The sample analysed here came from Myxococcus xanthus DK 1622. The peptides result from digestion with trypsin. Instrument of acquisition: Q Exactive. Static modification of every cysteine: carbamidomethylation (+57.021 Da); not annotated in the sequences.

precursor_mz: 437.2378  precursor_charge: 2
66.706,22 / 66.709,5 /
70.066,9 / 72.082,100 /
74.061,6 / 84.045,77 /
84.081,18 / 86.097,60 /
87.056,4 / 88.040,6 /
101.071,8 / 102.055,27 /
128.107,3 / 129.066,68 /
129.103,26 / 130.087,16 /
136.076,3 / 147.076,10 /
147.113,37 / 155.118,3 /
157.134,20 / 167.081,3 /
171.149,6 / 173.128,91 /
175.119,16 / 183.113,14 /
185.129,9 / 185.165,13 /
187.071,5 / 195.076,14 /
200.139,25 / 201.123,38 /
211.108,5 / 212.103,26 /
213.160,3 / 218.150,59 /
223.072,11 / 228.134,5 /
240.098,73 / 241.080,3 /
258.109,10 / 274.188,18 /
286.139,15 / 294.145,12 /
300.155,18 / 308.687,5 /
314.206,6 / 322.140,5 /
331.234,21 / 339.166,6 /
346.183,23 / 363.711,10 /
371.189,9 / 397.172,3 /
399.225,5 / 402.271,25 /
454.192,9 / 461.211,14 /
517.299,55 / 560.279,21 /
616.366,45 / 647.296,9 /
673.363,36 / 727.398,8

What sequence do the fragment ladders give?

The 2+ precursor at m/z 437.2378 corresponds to a neutral mass of 872.461 Da.

Start at 19.018 (water plus a proton) and follow the y series from the C-terminus:
y1 147.113: +128.095 = K
y2 218.150: +71.037 = A
y3 331.234: +113.084 = L/I
y4 402.271: +71.037 = A
y5 517.299: +115.028 = D
y6 616.366: +99.067 = V
Last y ion to MH+: 257.10 = perhaps A + W, or C(+57.02) + P, or E + Q (order unknown)

Together the steps give [257.10 Da]VDALAK, with each open stretch written as its mass. I and L are not distinguished.

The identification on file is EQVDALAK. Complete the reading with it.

257.10: EQ, 257.101 by calculation
Whole peptide: calculated 872.460 Da, measured 872.461.

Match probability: 0.99
Fragment assignments:
y1 +K: 147.113
y2 +A: 218.150
y3 +L: 331.234
y4 +A: 402.271
y5 +D: 517.299
y6 +V: 616.366
y6^2+: 308.687
b2 +EQ: 258.109
y1-18: 129.103
y1-17: 130.087
y2-18: 200.139
y2-17: 201.123
y3-17: 314.206
y7-17: 727.398
y7-18^2+: 363.711
b2-18: 240.098
b2-17: 241.080
b3-18: 339.166
b4-18: 454.192
a1: 102.055
internal AL-28: 157.134
internal AL: 185.129
internal DA: 187.071
internal QV: 228.134
internal VDA: 286.139
internal DAL: 300.155
internal VDAL: 399.225
imm V: 72.082
imm E-18: 84.045
imm K-17: 84.081
imm L/I: 86.097
imm D: 88.040
imm Q: 101.071